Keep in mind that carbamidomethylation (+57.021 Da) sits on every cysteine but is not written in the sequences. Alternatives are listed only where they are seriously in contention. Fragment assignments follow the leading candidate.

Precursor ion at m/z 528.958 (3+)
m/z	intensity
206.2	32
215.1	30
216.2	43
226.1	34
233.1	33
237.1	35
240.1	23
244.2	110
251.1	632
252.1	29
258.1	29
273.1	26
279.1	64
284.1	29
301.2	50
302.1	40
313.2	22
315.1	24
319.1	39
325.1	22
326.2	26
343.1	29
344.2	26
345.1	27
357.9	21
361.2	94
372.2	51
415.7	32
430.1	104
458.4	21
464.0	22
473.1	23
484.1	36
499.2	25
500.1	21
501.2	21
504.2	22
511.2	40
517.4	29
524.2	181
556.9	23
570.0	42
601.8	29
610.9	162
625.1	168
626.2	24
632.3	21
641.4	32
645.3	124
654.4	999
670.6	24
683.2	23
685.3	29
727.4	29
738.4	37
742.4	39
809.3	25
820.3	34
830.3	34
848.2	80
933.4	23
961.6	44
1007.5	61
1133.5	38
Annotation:
* 216.2 = b2+
* 244.2 = y2+
* 345.1 = b3+
* 556.9 = y10++
* 641.4 = y6+
* 685.3 = y12++
Top hit: TNEQIEQTIGVKPK
Confidence: 0.90
PTMs: none; Formula: C68H117N19O24; Monoisotopic mass: 1583.8519 Da; Species: Bacillus subtilis

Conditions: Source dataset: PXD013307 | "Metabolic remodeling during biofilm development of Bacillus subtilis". Material from Bacillus subtilis subsp. subtilis NCIB 3610 = ATCC 6051 = DSM 10 was analysed. Conditions of this sample: strain: NCIB 3610; material: pellicle biofilm cells; time: 32 h. Proteolytic enzyme: trypsin. Fragmentation by HCD. MS2 resolution: low (0.5 m/z tolerance).